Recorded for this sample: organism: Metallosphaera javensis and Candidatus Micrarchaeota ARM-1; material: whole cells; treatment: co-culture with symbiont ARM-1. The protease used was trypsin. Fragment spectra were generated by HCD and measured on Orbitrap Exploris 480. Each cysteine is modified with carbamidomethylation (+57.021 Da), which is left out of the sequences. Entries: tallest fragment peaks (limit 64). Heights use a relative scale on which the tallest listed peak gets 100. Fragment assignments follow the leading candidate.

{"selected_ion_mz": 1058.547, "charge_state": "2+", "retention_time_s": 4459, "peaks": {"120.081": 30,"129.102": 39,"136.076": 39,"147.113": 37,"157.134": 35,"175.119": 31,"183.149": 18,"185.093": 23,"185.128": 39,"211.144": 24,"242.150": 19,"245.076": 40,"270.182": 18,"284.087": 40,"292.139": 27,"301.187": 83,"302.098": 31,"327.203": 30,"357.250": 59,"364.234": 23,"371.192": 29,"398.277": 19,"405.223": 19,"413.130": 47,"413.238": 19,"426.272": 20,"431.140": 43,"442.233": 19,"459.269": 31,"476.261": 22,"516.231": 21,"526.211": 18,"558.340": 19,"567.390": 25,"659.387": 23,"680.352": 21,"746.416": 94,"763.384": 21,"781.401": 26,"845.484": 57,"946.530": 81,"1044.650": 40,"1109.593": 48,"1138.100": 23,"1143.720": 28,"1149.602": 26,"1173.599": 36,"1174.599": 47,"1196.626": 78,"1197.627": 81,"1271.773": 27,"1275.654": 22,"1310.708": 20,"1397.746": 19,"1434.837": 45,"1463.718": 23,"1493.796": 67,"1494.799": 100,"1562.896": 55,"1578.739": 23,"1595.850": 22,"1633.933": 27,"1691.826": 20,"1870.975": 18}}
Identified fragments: y1 = 147.113, y11 = 1173.599, b3 = 270.182, b4 = 327.203, b5 = 426.272, a2 = 129.102, a5 = 398.277, y11 isotope = 1174.599
Likeliest peptide: GVLGVIDGMTPLGVESESDIK (fairly confident)
Calculated mass: 2115.0769 Da
Backbone bonds with an ion: 5 of 20
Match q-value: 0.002
Precursor neutral mass: 2115.079 Da
Order taken from the database: G1-L3, I6-T10, P11-I20